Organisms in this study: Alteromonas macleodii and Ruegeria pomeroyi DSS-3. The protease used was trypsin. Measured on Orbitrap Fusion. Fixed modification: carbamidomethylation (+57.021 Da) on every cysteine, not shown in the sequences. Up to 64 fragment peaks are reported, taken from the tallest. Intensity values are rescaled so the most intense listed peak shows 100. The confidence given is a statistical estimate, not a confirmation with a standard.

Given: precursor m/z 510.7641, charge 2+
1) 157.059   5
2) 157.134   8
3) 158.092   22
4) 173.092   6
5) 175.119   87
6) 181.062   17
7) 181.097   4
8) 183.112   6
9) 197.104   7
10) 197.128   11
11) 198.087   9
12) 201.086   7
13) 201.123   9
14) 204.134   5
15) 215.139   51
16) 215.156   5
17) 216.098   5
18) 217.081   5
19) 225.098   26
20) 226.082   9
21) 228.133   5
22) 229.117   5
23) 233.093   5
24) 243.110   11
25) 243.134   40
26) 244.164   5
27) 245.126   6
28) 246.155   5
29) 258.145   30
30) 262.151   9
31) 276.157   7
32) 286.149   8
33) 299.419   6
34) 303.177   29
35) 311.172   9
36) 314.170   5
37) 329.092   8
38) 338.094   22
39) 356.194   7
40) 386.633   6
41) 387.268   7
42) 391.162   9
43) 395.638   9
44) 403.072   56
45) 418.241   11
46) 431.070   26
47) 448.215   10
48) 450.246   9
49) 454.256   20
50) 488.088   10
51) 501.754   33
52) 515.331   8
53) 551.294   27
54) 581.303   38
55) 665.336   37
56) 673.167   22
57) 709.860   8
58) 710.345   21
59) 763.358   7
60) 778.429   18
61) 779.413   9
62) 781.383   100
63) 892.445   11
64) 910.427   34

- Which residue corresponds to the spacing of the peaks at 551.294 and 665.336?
  A difference of 114.042 is observed; it matches asparagine (N), residue mass 114.043.

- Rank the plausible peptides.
  QNLNTFQR (99%)

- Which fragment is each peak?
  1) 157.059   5 [none]
2) 157.134   8 [none]
3) 158.092   22 [y_1-NH3]
4) 173.092   6 [none]
5) 175.119   87 [y_1]
6) 181.062   17 [none]
7) 181.097   4 [none]
8) 183.112   6 [none]
9) 197.104   7 [none]
10) 197.128   11 [none]
11) 198.087   9 [none]
12) 201.086   7 [none]
13) 201.123   9 [none]
14) 204.134   5 [none]
15) 215.139   51 [none]
16) 215.156   5 [none]
17) 216.098   5 [none]
18) 217.081   5 [none]
19) 225.098   26 [b_2-H2O]
20) 226.082   9 [b_2-NH3]
21) 228.133   5 [none]
22) 229.117   5 [none]
23) 233.093   5 [none]
24) 243.110   11 [b_2]
25) 243.134   40 [none]
26) 244.164   5 [none]
27) 245.126   6 [none]
28) 246.155   5 [none]
29) 258.145   30 [none]
30) 262.151   9 [none]
31) 276.157   7 [none]
32) 286.149   8 [y_2-NH3]
33) 299.419   6 [none]
34) 303.177   29 [y_2]
35) 311.172   9 [none]
36) 314.170   5 [none]
37) 329.092   8 [none]
38) 338.094   22 [none]
39) 356.194   7 [b_3]
40) 386.633   6 [none]
41) 387.268   7 [none]
42) 391.162   9 [none]
43) 395.638   9 [none]
44) 403.072   56 [none]
45) 418.241   11 [none]
46) 431.070   26 [none]
47) 448.215   10 [none]
48) 450.246   9 [y_3]
49) 454.256   20 [none]
50) 488.088   10 [none]
51) 501.754   33 [p-H2O^2]
52) 515.331   8 [none]
53) 551.294   27 [y_4]
54) 581.303   38 [none]
55) 665.336   37 [y_5]
56) 673.167   22 [none]
57) 709.860   8 [none]
58) 710.345   21 [none]
59) 763.358   7 [none]
60) 778.429   18 [y_6]
61) 779.413   9 [none]
62) 781.383   100 [none]
63) 892.445   11 [none]
64) 910.427   34 [none]

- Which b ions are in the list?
  b2 and b3.

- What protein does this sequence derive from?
  TROVE domain protein (SPO0157, Q5LWW2, Ruegeria pomeroyi), residues 292 to 299.